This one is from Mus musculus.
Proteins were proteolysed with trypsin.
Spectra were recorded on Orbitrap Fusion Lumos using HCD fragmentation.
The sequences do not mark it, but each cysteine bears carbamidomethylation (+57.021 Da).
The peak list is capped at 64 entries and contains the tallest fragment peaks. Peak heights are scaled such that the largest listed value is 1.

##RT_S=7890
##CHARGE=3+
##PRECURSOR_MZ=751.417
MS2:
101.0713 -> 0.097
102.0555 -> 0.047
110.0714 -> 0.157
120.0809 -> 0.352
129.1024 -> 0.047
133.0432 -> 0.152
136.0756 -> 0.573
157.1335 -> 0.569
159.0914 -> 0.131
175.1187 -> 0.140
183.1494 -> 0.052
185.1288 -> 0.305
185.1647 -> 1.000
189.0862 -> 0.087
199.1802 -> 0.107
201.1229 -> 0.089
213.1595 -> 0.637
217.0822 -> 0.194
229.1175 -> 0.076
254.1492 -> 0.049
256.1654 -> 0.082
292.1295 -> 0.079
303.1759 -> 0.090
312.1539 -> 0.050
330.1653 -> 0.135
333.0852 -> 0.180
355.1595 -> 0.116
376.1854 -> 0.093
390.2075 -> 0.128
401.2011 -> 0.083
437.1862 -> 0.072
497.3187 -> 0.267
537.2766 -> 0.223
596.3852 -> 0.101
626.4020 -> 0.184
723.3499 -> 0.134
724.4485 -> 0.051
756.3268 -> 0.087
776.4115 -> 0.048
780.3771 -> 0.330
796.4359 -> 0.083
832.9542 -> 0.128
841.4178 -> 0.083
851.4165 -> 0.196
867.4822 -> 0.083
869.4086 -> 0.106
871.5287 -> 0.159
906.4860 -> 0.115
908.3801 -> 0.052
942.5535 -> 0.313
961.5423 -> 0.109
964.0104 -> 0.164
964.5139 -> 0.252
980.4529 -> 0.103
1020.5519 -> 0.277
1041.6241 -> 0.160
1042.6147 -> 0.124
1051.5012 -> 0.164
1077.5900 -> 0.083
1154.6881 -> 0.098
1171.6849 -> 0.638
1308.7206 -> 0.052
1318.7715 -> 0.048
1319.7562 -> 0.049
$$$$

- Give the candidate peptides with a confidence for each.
  VLLDFLDQHPISFTPLIQR - 99%

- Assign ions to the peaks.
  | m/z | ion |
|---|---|
| 185.1647 | a2 |
| 1171.6849 | y10 |
| 213.1595 | b2 |
| 120.0809 | imm. F |
| 1020.5519 | y17²⁺ |
| 964.5139 | y16²⁺ 13C |
| 626.4020 | y5 |
| 964.0104 | y16²⁺ |
| 110.0714 | imm. H |
| 175.1187 | y1 |
| 832.9542 | y14²⁺ |
| 906.4860 | y15²⁺ |
| 961.5423 | y8 |
| 101.0713 | imm. Q |
| 376.1854 | internal LDF |
| 303.1759 | y2 |
| 1308.7206 | y11 |
| 776.4115 | y13²⁺ |

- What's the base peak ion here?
  m/z 185.1647 is identified as a2, representing the first 2 residues (VL), charge 1+, minus CO.

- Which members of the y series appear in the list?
  y1, y2, y5, y8, y10, y11, y13, y14, y15, y16 and y17.